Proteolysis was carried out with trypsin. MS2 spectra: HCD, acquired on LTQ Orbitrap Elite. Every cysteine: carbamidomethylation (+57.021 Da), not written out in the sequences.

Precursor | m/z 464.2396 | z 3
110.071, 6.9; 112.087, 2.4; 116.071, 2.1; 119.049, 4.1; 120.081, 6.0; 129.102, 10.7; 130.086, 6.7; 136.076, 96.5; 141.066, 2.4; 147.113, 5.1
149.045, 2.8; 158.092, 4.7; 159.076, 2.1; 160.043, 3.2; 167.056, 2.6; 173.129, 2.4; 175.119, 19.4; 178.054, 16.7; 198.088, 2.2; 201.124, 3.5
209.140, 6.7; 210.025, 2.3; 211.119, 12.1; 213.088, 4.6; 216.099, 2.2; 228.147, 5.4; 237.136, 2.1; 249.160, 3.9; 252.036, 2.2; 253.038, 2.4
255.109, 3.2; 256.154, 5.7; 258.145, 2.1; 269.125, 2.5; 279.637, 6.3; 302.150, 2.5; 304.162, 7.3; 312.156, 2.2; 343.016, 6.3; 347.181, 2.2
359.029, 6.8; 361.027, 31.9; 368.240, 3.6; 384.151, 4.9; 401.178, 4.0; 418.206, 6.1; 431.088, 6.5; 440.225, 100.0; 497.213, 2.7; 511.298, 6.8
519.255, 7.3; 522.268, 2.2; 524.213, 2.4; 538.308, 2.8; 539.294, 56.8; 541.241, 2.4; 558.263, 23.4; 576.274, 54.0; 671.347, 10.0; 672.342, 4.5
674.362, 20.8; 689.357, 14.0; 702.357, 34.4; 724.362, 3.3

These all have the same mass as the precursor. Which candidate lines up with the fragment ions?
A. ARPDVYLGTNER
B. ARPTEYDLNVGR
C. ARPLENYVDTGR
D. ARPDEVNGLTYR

Choice A (ARPDVYLGTNER). Count the b and y ions that match: 10 for A, 2 for B, 2 for C and 3 for D.

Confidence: confident, 99%
Peaks accounted for:
mz,ion
175.12,y1
304.16,y2
418.21,y3
519.26,y4
576.27,y5
689.36,y6
228.15,b2
440.23,b4
539.29,b5
702.36,b6
158.09,y1-NH3
401.18,y3-NH3
558.26,y5-H2O
279.64,y5-H2O++
671.35,y6-H2O
211.12,b2-NH3
522.27,b5-NH3
511.30,a5
674.36,a6
141.07,internal-GT-H2O
159.08,internal-GT
198.09,internal-TN-H2O
213.09,internal-PD
216.10,internal-TN
312.16,internal-PDV
112.09,imm R-NH3
136.08,imm Y